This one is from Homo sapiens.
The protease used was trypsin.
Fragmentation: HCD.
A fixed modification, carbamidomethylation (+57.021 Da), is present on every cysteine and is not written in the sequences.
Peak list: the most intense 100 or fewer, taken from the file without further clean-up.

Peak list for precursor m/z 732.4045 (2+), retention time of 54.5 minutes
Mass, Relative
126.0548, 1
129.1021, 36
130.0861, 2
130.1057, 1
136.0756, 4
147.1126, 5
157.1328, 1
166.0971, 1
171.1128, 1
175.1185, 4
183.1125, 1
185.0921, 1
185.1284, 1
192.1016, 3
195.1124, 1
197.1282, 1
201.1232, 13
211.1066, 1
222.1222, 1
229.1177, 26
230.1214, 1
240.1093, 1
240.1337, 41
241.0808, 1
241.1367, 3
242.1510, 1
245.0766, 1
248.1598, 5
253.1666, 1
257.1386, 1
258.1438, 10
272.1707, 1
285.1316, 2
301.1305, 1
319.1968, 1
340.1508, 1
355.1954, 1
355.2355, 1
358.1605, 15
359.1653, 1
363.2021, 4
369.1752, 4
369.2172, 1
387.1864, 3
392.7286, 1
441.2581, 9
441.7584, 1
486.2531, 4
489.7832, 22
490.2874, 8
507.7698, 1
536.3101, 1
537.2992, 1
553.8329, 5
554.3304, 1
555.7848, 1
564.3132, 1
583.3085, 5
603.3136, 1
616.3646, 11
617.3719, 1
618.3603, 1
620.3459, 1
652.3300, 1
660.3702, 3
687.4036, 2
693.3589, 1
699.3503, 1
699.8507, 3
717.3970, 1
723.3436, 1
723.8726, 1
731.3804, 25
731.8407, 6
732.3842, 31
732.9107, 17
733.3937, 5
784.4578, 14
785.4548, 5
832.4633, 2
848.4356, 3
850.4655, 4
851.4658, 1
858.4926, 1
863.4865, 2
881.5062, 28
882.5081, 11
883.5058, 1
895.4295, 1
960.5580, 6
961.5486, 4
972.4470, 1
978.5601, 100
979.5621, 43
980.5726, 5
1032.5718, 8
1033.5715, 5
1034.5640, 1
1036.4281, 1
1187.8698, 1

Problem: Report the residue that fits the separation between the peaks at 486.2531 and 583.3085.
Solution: The distance between the peaks is 97.0554, which fits the residue mass of proline (P), 97.0528.

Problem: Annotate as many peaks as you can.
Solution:
147.11 → y1 +K
248.16 → y2 +T
319.20 → y3 +A
616.36 → y6 +PSI
687.40 → y7 +A
784.46 → y8 +P
392.73 → y8 2+
881.51 → y9 +P
441.26 → y9 2+
978.56 → y10 +P
489.78 → y10 2+
553.83 → y11 2+ +K
229.12 → b2 +VE
358.16 → b3 +E
486.25 → b4 +K
583.31 → b5 +P
129.10 → y1-H2O
130.09 → y1-NH3
960.56 → y10-H2O
211.11 → b2-H2O
340.15 → b3-H2O
507.77 → b10-H2O 2+
201.12 → a2
157.13 → internal-IA-CO
185.09 → internal-PS
185.13 → internal-IA
195.11 → internal-PP
240.13 → internal-EK-H2O
258.14 → internal-EK
355.20 → internal-EKP
363.20 → internal-PPPA
369.18 → internal-EEK-H2O
387.19 → internal-EEK
537.30 → internal-PAPSIA
130.11 → y1-H2O isotope
230.12 → b2 isotope
241.14 → internal-EK-H2O isotope
359.17 → b3 isotope
441.76 → y9 2+ isotope
490.29 → y10 2+ isotope
554.33 → y11 2+ isotope
617.37 → y6 isotope
785.45 → y8 isotope
882.51 → y9 isotope
883.51 → y9 2nd isotope
979.56 → y10 isotope
980.57 → y10 2nd isotope

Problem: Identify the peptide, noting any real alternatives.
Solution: VEEKPPPAPSIATK (very high)

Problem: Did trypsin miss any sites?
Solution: Missed sites: 0.

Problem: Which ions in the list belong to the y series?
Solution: y1, y2, y3, y6, y7, y8, y9, y10 and y11.

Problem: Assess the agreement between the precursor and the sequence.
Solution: That is an error of -5.9 ppm, since the calculated m/z is 732.4088.

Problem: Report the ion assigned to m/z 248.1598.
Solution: The signal at m/z 248.1598 is annotated y2: the last 2 residues (TK), charge 1+.